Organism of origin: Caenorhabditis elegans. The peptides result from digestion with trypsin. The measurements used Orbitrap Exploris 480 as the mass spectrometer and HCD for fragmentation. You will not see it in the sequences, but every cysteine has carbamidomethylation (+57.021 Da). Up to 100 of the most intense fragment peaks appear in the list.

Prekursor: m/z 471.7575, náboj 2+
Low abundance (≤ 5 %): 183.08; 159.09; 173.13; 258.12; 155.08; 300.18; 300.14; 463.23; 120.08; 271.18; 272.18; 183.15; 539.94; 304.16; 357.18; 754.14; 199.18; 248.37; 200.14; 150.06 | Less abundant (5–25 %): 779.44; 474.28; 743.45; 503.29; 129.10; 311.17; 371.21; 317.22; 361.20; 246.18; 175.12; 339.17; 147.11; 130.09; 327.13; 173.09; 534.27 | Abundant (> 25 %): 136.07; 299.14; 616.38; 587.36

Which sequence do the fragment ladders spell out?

The precursor appears at m/z 471.7575 with charge 2+; its neutral mass is 941.500 Da.

From a start of water plus a proton (19.018), the y ions read from the C-terminal end:
y1 147.11: +128.09 = K
y2 246.18: +99.07 = V
y3 317.22: +71.04 = A
y4 503.29: +186.07 = W
y5 616.38: +113.09 = L/I
y6 779.44: +163.06 = Y
The gap from the last y ion to the whole peptide (MH+) is 163.07, which corresponds to Y

With a calculated mass of 941.501 Da, YYLWAVK is the matched peptide. These steps cannot tell L from I.

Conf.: 99%
Assignments: 147.11 (y1); 246.18 (y2); 317.22 (y3); 503.29 (y4); 616.38 (y5); 779.44 (y6); 327.13 (b2); 129.10 (y1-H2O); 130.09 (y1-NH3); 300.18 (y5-NH3 2+); 299.14 (a2); 258.12 (internal WA); 371.21 (internal LWA); 463.23 (internal YLW); 534.27 (internal YLWA); 136.07 (immonium Y); 159.09 (immonium W)